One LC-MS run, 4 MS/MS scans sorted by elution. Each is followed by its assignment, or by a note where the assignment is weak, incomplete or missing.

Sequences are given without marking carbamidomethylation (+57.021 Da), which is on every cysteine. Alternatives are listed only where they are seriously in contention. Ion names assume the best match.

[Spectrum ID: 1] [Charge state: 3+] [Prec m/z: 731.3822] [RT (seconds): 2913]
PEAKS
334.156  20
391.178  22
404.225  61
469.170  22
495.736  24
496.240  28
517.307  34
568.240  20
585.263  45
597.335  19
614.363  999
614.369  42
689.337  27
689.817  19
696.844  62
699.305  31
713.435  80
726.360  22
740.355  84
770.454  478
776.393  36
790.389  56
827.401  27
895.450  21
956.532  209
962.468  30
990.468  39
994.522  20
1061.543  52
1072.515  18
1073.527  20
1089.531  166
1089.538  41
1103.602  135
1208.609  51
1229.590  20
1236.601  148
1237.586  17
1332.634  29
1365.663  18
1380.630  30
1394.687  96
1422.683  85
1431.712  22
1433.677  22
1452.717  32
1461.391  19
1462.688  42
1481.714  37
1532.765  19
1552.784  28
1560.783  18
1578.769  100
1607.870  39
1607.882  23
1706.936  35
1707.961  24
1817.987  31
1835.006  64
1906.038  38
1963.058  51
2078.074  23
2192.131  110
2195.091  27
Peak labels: internal-FW (334.156) | internal-FWG (391.178) | y3 (404.225) | b5-NH3 (469.170) | b9^2 (495.736) | b9^2 isotope (496.240) | y4 (517.307) | b6-NH3 (568.240) | b6 (585.263) | y5-NH3 (597.335) | y5 (614.363) | b7 (699.305) | y6 (713.435) | b13^2 (740.355) | y7 (770.454) | b8 (827.401) | y8 (956.532) | a9 (962.468) | b9 (990.468) | a10 (1061.543) | b10-NH3 (1072.515) | b10-NH3 isotope (1073.527) | b10 (1089.531) | y9 (1103.602) | a11 (1208.609) | b11 (1236.601) | a12 (1394.687) | b12 (1422.683) | b13-NH3 (1462.688) | b14 (1578.769) | y13 (1607.870) | y14 (1706.936) | y15-NH3 (1817.987) | y15 (1835.006) | y16 (1906.038) | y17 (1963.058) | y18 (2078.074) | precursor (2192.131)
Peptide candidates:
- NN[Deamidated]GAQVNKYVFWGVPITQR: 90%
- N[Deamidated]NGAQVNKYVFWGVPITQR: 5%
The doubt is over which residue is modified.
Explained intensity: 83%
Bond coverage: 16 of 18
Observed mass: 2191.125 Da

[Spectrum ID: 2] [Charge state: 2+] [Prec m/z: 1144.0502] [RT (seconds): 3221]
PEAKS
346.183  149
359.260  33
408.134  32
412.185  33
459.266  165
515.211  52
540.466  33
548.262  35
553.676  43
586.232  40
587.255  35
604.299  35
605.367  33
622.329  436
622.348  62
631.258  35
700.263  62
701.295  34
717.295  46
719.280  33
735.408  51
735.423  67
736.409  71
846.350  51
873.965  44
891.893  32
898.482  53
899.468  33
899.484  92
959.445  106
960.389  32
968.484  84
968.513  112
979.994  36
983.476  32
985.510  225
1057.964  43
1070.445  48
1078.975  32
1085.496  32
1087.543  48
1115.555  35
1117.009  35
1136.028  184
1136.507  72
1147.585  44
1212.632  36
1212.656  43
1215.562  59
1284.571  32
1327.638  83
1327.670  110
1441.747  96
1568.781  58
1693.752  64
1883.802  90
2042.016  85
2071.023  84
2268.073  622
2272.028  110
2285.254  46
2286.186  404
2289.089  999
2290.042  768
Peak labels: y3 (346.183) | y4 (459.266) | y5 (622.329) | b7-H2O (700.263) | y6 (735.408) | y6 isotope (736.409) | b8 (846.350) | y7 (898.482) | y7 isotope (899.484) | y8-NH3 (968.484) | y8 (985.510) | y10 (1212.632) | b12-NH3 (1284.571) | y11 (1327.670) | y13 (1568.781) | y18 (2071.023)
Peptide candidates:
- NTN[Deamidated]GQAMQIDNLSYIYLGNR as its M+1 isotope: 85%
- N[Deamidated]TNGQAMQIDNLSYIYLGNR as its M+1 isotope: 5%
Explained intensity: 25%
Bond coverage: 11 of 19
Observed mass: 2286.086 Da (M+1 peak)

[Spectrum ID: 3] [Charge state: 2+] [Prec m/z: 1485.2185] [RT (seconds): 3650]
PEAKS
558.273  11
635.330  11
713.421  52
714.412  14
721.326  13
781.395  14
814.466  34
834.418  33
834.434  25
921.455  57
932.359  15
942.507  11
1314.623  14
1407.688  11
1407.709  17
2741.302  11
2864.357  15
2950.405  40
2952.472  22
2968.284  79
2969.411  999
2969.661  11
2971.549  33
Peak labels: b5 (558.273) | y6 (713.421) | y7 (814.466) | b7 (834.418) | b8 (921.455) | y8 (942.507) | y22^2 (1314.623) | b12 (1407.709) | y23 (2741.302) | precursor (2969.411)
Peptide candidates:
- DILTDYLSPEFIQ[Deamidated]DM[Oxidation]QTQTPEQIVK: 40%
- DILTDYLSPEFIQDM[Oxidation]Q[Deamidated]TQTPEQIVK: 40%
- DILTDYLSPEFIQDM[Oxidation]QTQ[Deamidated]TPEQIVK: 5%
The doubt is over which residue is modified.
Observed mass: 2968.422 Da

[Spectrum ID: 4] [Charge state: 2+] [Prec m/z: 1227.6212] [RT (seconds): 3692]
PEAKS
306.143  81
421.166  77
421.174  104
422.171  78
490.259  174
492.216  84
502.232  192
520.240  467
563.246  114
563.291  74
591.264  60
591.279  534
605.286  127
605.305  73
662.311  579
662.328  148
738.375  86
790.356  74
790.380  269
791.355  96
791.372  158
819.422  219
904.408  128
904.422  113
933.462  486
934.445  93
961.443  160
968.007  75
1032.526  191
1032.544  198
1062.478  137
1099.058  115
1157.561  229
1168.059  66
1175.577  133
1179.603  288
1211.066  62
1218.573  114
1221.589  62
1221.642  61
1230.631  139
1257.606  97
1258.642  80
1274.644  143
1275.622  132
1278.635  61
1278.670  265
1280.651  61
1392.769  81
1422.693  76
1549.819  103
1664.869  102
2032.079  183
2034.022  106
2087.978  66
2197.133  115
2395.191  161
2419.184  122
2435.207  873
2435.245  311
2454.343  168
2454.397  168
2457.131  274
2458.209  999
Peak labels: internal-AAY (306.143) | b4 (421.174) | y6 (490.259) | b5-H2O (502.232) | b5 (520.240) | b6 (591.279) | y7 (605.286) | b7 (662.311) | b8 (790.380) | y9 (819.422) | b9 (904.422) | y10 (933.462) | b10 (961.443) | y11 (1032.526) | b11 (1062.478) | b12-H2O (1157.561) | b12 (1175.577) | y12 (1179.603) | b13-NH3 (1257.606) | b13 (1274.644) | y13 (1278.670) | y16 (1549.819)
Peptide candidates:
- DAAYVAAQNGTIVFVNTLDGSAAGK as its M+1 isotope: 90%
Explained intensity: 44%
Bond coverage: 15 of 24
Observed mass: 2453.228 Da (M+1 peak)

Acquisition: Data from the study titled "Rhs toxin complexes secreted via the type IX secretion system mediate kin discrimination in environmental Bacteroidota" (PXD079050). The sample is from Chryseobacterium nematophagum. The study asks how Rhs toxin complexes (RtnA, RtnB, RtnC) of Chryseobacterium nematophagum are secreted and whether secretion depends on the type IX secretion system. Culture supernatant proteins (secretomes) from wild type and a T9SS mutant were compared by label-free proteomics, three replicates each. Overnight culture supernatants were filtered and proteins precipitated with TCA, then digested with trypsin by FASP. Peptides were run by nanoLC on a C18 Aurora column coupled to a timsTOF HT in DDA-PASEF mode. Proteolysis: trypsin. Instrument = timsTOF HT.